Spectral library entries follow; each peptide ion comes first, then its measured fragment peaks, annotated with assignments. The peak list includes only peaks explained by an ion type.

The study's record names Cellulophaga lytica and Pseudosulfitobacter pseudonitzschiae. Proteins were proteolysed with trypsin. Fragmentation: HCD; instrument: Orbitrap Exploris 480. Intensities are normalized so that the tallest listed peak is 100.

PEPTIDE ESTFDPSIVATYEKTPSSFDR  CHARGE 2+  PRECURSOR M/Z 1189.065
```
120.08,10 imm. F
175.12,11 y1
298.18,4 internal PSI
300.12,9 b3-H2O
364.15,8 internal TFD
397.25,5 internal PSIV
447.19,5 b4-H2O
562.21,6 b5-H2O
580.22,9 b5
708.33,34 y6
746.30,4 b7-H2O
764.32,5 b7
809.38,16 y7
859.38,7 b8-H2O
877.40,9 b8
890.45,8 y16-H2O++
899.46,77 y16++
899.96,100 y16++ isotope
956.97,7 y17++
976.46,6 b9
1030.50,4 y18++
1066.51,9 y9
1180.07,17 prec-H2O++
1180.57,42 prec-NH3++
1229.58,12 y10
1330.62,16 y11
1401.67,26 y12
1500.74,22 y13
1613.85,4 y14
1797.91,11 y16
```
Reliability: firm, 99%

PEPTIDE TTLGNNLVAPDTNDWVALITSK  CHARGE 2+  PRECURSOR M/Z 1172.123
```
229.09,5 internal NN
234.15,6 y2
335.19,28 y3
399.20,17 internal LGNN
448.28,17 y4
487.25,5 b5
543.20,6 internal PDTND
561.36,12 y5
583.28,9 b6-H2O
584.27,25 b6-NH3
601.29,10 b6
632.40,30 y6
686.39,9 a7
696.37,15 b7-H2O
697.35,26 b7-NH3
714.38,24 b7
731.47,9 y7
795.44,14 b8-H2O
796.43,19 b8-NH3
813.45,12 b8
866.47,9 b9-H2O
867.46,14 b9-NH3
884.49,11 b9
917.55,10 y8
1247.66,9 y11
1362.69,5 y12
1459.75,100 y13
1530.78,75 y14
1629.86,26 y15
1630.85,32 y15 isotope
```
Reliability: good, 90%